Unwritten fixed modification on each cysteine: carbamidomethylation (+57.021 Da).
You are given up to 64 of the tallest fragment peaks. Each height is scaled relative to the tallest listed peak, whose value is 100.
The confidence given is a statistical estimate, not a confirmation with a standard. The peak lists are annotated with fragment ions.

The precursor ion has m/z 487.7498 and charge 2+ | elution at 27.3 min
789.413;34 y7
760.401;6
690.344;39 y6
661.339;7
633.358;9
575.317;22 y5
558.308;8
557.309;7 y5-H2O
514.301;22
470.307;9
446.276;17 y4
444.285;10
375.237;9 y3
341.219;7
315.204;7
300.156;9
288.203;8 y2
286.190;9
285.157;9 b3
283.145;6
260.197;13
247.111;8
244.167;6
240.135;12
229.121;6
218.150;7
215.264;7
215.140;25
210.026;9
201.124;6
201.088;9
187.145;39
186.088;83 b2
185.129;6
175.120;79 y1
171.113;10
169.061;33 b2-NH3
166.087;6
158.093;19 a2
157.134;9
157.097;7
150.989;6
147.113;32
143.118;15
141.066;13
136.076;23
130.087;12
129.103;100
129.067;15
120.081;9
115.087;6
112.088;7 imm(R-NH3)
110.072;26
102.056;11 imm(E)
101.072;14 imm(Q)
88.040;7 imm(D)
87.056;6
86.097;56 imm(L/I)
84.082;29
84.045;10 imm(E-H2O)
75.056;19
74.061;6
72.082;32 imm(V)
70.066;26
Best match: GQVDEASIR 0.99
Formula: C39H67N13O16
Precursor error: +2.2 ppm
Share of listed intensity explained: 44%
Cleavages seen: 7 of 8
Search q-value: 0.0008
From protein: Uncharacterized protein (Esi_0255_0013, D7FTP6)
Taxon: Ectocarpus siliculosus

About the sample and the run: Species sampled: Ectocarpus siliculosus. Sample details: strain: Ec32; material: histones from isolated nuclei; extract: acid-extracted histones, SDS-PAGE gel band, protease digest. Peptides were produced with trypsin as the protease. Setup: Q Exactive HF-X, HCD.